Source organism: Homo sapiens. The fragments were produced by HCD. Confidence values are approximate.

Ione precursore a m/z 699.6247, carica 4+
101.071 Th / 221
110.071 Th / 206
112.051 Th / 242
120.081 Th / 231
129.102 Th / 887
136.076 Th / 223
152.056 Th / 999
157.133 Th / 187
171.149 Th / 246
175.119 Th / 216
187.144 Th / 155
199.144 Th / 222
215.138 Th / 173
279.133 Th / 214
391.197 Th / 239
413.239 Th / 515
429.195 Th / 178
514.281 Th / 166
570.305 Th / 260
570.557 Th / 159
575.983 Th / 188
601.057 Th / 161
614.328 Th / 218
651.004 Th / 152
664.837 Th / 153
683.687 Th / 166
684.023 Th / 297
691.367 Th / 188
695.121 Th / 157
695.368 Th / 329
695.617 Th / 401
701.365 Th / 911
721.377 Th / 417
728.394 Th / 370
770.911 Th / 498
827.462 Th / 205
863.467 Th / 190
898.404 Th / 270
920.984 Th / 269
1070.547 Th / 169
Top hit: RTIVEEVQDGKVISSREQVHQTTR [very likely, 90%]
Modifications: none; Bond coverage: 8 of 23; Protein: Keratin, type I cytoskeletal 17 (KRT17, Q04695); Residues: 409-432; Taxon: Homo sapiens; Order taken from the database: R1-E6, G10-K11, S14-T23
Ions assigned: {"y13(2+)": 770.911, "y12(2+)": 721.377, "precursor-17(4+) iso1": 695.617, "b6": 728.394, "precursor-17(4+)": 695.368, "y16(2+)": 920.984, "imm. Q": 101.071, "y16(3+)": 614.328, "y1": 175.119, "imm. H": 110.071, "b7": 827.462, "y15(2+)": 863.467, "y15(3+)": 575.983, "b9": 1070.547, "y13(3+)": 514.281, "precursor-18(4+)": 695.121, "y11(2+)": 664.837}